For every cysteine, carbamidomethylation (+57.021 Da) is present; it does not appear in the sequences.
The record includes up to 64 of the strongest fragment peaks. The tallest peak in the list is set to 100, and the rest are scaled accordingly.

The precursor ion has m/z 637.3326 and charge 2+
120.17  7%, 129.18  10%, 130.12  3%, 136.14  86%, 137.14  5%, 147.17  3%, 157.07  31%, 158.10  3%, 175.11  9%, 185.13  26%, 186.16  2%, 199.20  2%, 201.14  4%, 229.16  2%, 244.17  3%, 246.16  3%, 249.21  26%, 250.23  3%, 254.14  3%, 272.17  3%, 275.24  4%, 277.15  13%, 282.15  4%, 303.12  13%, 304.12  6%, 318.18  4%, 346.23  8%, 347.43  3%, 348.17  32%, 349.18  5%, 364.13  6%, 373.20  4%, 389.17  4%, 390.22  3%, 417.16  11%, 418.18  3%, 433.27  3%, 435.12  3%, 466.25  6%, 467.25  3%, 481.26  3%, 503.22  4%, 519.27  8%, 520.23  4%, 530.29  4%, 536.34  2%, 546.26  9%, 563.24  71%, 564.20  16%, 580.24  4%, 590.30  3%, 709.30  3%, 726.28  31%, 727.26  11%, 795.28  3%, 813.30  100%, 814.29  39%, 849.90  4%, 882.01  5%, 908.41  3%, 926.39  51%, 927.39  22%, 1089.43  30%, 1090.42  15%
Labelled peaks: 136.14 imm Y, 157.07 a2 or y1-H2O, 175.11 y1, 185.13 b2, 229.16 y2-NH3, 246.16 y2, 282.15 y5++, 348.17 b3, 433.27 a4, 466.25 y4, 467.25 y4 13C, 530.29 b5-H2O, 546.26 y5-NH3, 563.24 y5, 564.20 y5 13C, 709.30 y6-NH3, 726.28 y6, 727.26 y6 13C, 795.28 y7-H2O, 813.30 y7, 814.29 y7 13C, 908.41 y8-H2O, 926.39 y8, 927.39 y8 13C, 1089.43 y9, 1090.42 y9 13C
Shortlist: {"ALYLSYPGYAR": "99%"}
Mods: none
Molecular formula: C61H88N14O16
Monoisotopic mass: 1272.6503 Da
Error: +0.3 ppm
Share of listed intensity explained: 75%
Source protein: Exosome complex component 10 homolog (Rrp6, Q9VFF3)
Organism: Drosophila melanogaster
Measured neutral mass: 1272.651 Da
Order not shown by the fragments: A1-L2, G8-Y9

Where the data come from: The study covers Drosophila melanogaster and Homo sapiens. Sample conditions: strain: S2. Digest: trypsin. Which instrument? Orbitrap Fusion. Fragment masses are of low resolution, good to about 0.5 m/z.